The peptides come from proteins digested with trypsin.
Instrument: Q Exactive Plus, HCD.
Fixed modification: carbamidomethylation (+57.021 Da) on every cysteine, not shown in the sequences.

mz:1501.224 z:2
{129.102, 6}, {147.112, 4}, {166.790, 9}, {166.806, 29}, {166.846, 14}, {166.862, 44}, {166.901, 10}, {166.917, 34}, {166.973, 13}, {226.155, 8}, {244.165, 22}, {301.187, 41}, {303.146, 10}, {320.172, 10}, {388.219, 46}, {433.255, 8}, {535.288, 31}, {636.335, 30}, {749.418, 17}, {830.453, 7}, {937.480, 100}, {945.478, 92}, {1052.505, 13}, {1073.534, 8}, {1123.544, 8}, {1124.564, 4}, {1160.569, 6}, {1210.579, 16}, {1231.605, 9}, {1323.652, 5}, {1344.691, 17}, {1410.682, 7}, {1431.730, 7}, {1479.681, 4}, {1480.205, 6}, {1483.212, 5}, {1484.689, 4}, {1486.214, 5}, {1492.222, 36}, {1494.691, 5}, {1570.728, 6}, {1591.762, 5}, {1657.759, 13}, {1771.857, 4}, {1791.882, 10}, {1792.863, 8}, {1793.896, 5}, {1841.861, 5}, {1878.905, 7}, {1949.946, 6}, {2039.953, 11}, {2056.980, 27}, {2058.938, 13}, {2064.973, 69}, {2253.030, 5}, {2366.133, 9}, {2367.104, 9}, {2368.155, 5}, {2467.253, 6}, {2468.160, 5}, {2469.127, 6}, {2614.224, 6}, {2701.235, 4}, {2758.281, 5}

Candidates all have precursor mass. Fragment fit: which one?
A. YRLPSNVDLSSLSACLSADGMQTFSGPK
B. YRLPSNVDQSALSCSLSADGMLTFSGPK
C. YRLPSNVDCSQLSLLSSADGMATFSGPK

YRLPSNVDQSALSCSLSADGMLTFSGPK, option B. In terms of matched b and y ions, the counts are 15 for A, 36 for B and 15 for C.

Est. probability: 0.99
Peak assignments: 129.102 = y1-H2O, 147.112 = y1, 226.155 = y2-H2O, 244.165 = y2, 301.187 = y3, 303.146 = b2-NH3, 320.172 = b2, 388.219 = y4, 433.255 = b3, 535.288 = y5, 636.335 = y6, 749.418 = y7, 830.453 = b7, 937.480 = y9, 945.478 = b8, 1052.505 = y10, 1073.534 = b9, 1123.544 = y11, 1160.569 = b10, 1210.579 = y12, 1231.605 = b11, 1323.652 = y13, 1344.691 = b12, 1410.682 = y14, 1431.730 = b13, 1492.222 = parent-H2O++, 1570.728 = y15, 1591.762 = b14, 1657.759 = y16, 1791.882 = b16, 1841.861 = y18, 1878.905 = b17, 1949.946 = b18, 2039.953 = y20-NH3, 2056.980 = y20, 2064.973 = b19, 2253.030 = b21, 2366.133 = b22, 2367.104 = y23-H2O, 2614.224 = b24, 2701.235 = b25, 2758.281 = b26